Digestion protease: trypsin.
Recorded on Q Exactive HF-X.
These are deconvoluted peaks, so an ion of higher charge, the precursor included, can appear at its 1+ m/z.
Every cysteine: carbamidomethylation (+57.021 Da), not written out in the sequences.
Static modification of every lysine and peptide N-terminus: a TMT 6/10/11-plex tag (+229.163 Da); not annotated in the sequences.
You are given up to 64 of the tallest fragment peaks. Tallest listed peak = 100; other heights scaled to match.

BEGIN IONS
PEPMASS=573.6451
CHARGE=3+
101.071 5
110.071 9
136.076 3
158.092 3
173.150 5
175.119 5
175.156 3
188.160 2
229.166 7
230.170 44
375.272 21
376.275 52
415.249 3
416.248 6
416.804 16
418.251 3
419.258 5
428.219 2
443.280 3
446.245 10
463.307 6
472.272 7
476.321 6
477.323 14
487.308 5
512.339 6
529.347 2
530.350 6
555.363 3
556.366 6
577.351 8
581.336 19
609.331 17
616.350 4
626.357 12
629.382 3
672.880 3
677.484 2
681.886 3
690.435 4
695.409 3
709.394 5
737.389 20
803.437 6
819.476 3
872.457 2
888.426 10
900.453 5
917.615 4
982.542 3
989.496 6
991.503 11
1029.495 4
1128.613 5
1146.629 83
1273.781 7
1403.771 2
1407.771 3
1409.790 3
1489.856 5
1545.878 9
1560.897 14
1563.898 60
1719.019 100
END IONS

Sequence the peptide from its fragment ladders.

For the precursor at m/z 573.6451 in charge state 3+, the neutral mass is 1717.913 Da.

Series: y; read from: C-terminus; start: water plus a proton (19.018):
y1 376.275: +357.257 = K(+229.16)
y2 463.307: +87.032 = S
y3 577.351: +114.044 = N
y4 690.435: +113.084 = L/I
y5 819.476: +129.041 = E
y6 982.542: +163.066 = Y
Interval from the last y ion to the full peptide (MH+): 736.38 = a gap that this step does not resolve

b fragments, read from the N-terminus, starting with one proton (1.007):
b2 415.249: +414.242 = perhaps A + N, or G + Q, after taking off the terminal +229.16 (order unknown)
b3 472.272: +57.023 = G
b4 609.331: +137.059 = H
b5 737.389: +128.058 = Q
b6 900.453: +163.064 = Y
b7 1029.495: +129.042 = E

These singly charged ions give only part of the sequence: <414.242>GHQYELNSK. Each L may be isoleucine.

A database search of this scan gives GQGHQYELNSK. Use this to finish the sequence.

414.242: (+229.16)-GQ, 414.243 by calculation
Total: 1717.915 Da calculated, 1717.913 Da from the precursor.

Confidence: 0.99
What each peak is: imm(Q) (101.071); imm(H) (110.071); imm(Y) (136.076); intact tag (230.170); y(1) (376.275); b(2) (415.249); y(2) (463.307); b(3) (472.272); y(3) (577.351); a(4) (581.336); b(4) (609.331); y(4) (690.435); a(5) (709.394); b(5) (737.389); y(5) (819.476); a(6) (872.457); b(6) (900.453); y(6) (982.542); b(7) (1029.495)